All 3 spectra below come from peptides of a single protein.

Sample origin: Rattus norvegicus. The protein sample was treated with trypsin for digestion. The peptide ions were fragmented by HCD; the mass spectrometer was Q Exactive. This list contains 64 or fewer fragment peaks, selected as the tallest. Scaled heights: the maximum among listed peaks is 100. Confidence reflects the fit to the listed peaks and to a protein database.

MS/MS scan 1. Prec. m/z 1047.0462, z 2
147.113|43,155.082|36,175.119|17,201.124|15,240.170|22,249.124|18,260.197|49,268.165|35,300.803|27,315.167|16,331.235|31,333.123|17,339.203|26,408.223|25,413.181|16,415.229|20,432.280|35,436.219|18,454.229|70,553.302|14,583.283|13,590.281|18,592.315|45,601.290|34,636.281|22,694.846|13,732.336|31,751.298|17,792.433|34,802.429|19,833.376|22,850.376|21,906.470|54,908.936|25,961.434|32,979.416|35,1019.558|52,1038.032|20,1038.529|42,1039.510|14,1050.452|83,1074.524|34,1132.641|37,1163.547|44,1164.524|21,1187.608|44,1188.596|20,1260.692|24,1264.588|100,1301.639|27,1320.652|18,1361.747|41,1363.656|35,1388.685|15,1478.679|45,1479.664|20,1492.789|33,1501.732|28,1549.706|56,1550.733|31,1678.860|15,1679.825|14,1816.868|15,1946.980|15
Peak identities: y1 +K 147.113, y2 +I 260.197, y3 +A 331.235, y4 +T 432.280, y5 +C(+57.02) 592.315, y7 +SL 792.433, y8 +N 906.470, y9 +L 1019.558, y10 +L 1132.641, y11 +Q 1260.692, y12 +T 1361.747, y13 +M 1492.789, y15 +GE 1678.860, b5 415.229, b7 +GE 601.290, b8 +M 732.336, b9 +T 833.376, b10 +Q 961.434, b11 +L 1074.524, b12 +L 1187.608, b13 +N 1301.639, b14 +S 1388.685, b14^2 694.846, b19 1946.980, b7-H2O 583.283, b18-NH3 1816.868, b18-NH3^2 908.936, precursor-H2O^2 1038.032, precursor-NH3^2 1038.529, SL internal 201.124, LNS internal 315.167, C(+57.02)TA internal 333.123
Plausible peptides:
1. KAGGTGEMTQLLNSLC(+57.02)TAIK (90%)
Probable second peptide in the scan: EFPGLADVTIAEVDC(+57.02)TAER (2+), giving y1 175.119, y5 636.281, y7 850.376, y8 979.416, y9 1050.452, y11 1264.588, y12 1363.656, y13 1478.679

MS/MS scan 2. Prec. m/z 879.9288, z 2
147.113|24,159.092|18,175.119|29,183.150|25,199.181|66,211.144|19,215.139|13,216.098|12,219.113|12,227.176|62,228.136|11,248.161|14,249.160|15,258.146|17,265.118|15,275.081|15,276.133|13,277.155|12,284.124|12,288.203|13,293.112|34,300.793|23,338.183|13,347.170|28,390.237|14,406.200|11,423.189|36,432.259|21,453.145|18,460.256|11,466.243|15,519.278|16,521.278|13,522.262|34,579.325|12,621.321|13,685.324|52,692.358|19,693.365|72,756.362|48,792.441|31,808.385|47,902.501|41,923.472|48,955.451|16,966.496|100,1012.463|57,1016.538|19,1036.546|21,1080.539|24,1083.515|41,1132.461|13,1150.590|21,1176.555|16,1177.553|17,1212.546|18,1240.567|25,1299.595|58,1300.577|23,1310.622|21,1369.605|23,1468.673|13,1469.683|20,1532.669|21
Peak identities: y1 +K 147.113, y3 +M(+15.99)E 423.189, y4 +V 522.262, y5 +Y 685.324, y6 +A 756.362, y8 +PI 966.496, y9 +N 1080.539, y10 +C(+57.02) 1240.567, y11 +E 1369.605, y12 +Y 1532.669, b2 +LL 227.176, b3 +Y 390.237, b4 +E 519.278, y2-H2O 258.146, y5-CH4SO 621.321, y6-CH4SO 692.358, y8-CH4SO 902.501, y9-CH4SO 1016.538, y12-CH4SO 1468.673, a2 199.181, LYE internal 406.200, YEC(+57.02) internal 453.145, y12-CH4SO 13C 1469.683
Plausible peptides:
1. LLYEC(+57.02)NPIAYVM(+15.99)EK (99%)

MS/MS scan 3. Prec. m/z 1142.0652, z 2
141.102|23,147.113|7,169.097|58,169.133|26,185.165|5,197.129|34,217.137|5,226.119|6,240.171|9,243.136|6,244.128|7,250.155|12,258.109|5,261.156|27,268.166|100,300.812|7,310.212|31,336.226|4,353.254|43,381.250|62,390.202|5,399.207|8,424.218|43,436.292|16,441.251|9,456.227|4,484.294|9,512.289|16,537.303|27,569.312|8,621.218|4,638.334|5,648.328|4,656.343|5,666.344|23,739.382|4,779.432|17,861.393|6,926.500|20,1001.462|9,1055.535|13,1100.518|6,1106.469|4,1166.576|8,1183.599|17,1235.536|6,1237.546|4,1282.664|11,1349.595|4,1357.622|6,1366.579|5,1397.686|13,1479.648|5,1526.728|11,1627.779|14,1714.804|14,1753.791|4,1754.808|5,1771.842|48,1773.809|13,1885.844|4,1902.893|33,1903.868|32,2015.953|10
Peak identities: y1 +K 147.113, y2 +N 261.156, y3 +Y 424.218, y4 +I 537.303, y5 +E 666.344, y6 +L 779.432, y7 +F 926.500, y8 +E 1055.535, y9 +Q 1183.599, y10 +V 1282.664, y11 +D 1397.686, y12 +E 1526.728, y13 +T 1627.779, y14 +S 1714.804, y15 +G 1771.842, y16 +M 1902.893, y17 +I 2015.953, b2 +AP 169.097, b3 +V 268.166, b4 +I 381.250, b5 +M 512.289, b6 +G 569.312, b7 +S 656.343, b10 +TED 1001.462, b11 +V 1100.518, b13 +QE 1357.622, y2-NH3 244.128, y5-H2O 648.328, y9-NH3 1166.576, y15-NH3 1754.808, y16-NH3 1885.844, b3-H2O 250.155, b7-H2O 638.334, b8-H2O 739.382, a2 141.102, a3 240.171, a4 353.254, a5 484.294, PV-CO internal 169.133, PV internal 197.129, LE internal 243.136, QE internal 258.109, PVI internal 310.212, EFL internal 390.202, PVIM internal 441.251
Plausible peptides:
1. APVIMGSTEDVQEFLEIYNK (99%)

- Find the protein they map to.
  Fructose-1,6-bisphosphatase 1 (Fbp1, P19112).

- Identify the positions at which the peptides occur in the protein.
  KAGGTGEMTQLLNSLCTAIK (24-43), LLYECNPIAYVMEK (278-291), APVIMGSTEDVQEFLEIYNK (315-334).

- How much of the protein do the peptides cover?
  A total of 54 of 363 residues (15%).